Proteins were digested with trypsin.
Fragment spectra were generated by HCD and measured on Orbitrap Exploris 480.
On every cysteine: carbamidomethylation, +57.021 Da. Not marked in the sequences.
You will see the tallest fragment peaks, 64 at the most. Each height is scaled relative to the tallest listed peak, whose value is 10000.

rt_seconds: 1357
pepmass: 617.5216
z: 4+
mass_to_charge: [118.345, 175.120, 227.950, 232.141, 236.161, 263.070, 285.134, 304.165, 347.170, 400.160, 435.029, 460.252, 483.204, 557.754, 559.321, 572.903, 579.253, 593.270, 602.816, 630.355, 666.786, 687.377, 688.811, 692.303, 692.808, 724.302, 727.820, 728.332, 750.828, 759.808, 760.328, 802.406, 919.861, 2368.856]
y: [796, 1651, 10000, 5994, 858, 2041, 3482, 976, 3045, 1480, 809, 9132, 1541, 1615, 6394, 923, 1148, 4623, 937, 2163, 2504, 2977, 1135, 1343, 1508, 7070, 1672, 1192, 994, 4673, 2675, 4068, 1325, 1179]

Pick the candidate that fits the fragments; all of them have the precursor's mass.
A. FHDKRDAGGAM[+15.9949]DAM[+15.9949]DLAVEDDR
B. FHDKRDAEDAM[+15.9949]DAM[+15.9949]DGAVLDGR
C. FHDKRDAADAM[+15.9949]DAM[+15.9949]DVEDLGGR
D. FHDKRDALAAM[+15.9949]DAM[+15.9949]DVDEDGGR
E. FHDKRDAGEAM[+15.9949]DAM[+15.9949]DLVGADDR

B, FHDKRDAEDAM[+15.9949]DAM[+15.9949]DGAVLDGR.

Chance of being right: 99%
Fragment matches: y1+ (175.120), y2+ (232.141), internal M[+15.9949]D (263.070), b2+ (285.134), y3+ (347.170), b3+ (400.160), y4+ (460.252), b12+++ (483.204), b9++ (557.754), y5+ (559.321), b10++ (593.270), y6+ (630.355), b11++ (666.786), y7+ (687.377), b12++ (724.302), b13++ (759.808), y8+ (802.406)